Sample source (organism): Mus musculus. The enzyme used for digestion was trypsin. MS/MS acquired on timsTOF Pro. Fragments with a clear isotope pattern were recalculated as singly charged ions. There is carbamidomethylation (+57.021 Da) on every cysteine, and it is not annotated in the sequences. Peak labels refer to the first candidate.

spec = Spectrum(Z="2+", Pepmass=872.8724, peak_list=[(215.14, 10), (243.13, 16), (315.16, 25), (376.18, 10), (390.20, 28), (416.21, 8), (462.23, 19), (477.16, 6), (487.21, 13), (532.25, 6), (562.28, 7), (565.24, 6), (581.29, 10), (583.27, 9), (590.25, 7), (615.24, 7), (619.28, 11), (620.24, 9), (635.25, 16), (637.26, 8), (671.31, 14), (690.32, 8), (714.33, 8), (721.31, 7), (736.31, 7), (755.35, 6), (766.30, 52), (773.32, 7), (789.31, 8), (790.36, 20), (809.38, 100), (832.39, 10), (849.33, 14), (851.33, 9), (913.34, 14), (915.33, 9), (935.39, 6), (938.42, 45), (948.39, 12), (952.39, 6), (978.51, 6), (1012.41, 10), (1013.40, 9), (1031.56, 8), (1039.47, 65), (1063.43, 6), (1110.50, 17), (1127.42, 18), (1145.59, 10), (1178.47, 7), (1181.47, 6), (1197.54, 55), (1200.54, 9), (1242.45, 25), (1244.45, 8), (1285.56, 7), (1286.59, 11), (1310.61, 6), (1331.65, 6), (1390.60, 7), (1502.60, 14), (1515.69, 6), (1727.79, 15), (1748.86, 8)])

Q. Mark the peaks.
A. 635.25 y(5) | 766.30 y(6) +M | 913.34 y(7) +M(+15.99) | 1012.41 y(8) +V | 1127.42 y(9) +D | 1242.45 y(10) +D | 1502.60 y(12) +FL | 243.13 b(2) +IE | 390.20 b(3) +F | 1110.50 b(9) | 849.33 y(7)-64 | 1063.43 y(9)-64 | 215.14 a(2) | 376.18 FLD internal | 477.16 DDVM(+15.99) internal

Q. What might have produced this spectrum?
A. IEFLDDVM(+15.99)MDACNR [high]